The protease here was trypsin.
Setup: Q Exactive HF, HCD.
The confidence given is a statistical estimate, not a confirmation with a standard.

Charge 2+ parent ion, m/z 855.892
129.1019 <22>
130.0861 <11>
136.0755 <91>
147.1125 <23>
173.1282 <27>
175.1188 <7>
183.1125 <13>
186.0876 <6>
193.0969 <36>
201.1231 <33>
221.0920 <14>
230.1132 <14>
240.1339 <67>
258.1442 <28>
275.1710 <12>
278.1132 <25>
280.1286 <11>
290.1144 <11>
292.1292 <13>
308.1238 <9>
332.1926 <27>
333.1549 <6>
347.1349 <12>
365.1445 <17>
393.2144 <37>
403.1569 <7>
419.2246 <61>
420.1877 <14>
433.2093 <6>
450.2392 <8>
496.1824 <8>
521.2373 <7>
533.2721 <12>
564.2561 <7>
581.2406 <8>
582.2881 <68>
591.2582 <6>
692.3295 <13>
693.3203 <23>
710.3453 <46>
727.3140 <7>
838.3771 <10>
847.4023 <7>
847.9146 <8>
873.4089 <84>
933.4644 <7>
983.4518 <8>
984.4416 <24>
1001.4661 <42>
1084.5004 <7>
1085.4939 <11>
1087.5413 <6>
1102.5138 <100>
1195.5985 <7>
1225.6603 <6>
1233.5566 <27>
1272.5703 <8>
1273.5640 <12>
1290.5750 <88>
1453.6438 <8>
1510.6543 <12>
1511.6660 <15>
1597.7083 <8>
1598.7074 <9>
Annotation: y1+ +K 147.1125, y2+ +Q 275.1710, y3+ +G 332.1926, y4+ +S 419.2246, y5+ +Y 582.2881, y6+ +Q 710.3453, y7+ +Y 873.4089, y8+ +Q 1001.4661, y9+ +T 1102.5138, y10+ +M 1233.5566, y11+ +G 1290.5750, y12+ +Y 1453.6438, y13+ +G 1510.6543, b2+ +LS 201.1231, b3+ +G 258.1442, b8+ 838.3771, y1-H2O+ 129.1019, y1-NH3+ 130.0861, y6-H2O+ 692.3295, y6-NH3+ 693.3203, y8-H2O+ 983.4518, y8-NH3+ 984.4416, y9-H2O+ 1084.5004, y9-NH3+ 1085.4939, y11-H2O+ 1272.5703, b2-H2O+ 183.1125, b3-H2O+ 240.1339, b6-H2O+ 591.2582, a2+ 173.1282, int. GQ 186.0876, int. GY-CO 193.0969, int. GY 221.0920, int. TQ 230.1132, int. GYG 278.1132, int. GMT 290.1144, int. QY 292.1292, int. SGY 308.1238, int. SGYG 365.1445, int. QYQ 420.1877, int. TQYQ 521.2373, immonium Y 136.0755, y13+ M+1 1511.6660
Interpretation: LSGYGMTQYQYSGQK
Confidence: confident, 99%
Mods: none
Formula: C75H111N19O25S
Calculated mass: 1709.7719 Da
Explained intensity: 85%
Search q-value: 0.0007
Stretches of unproven order: L1-S2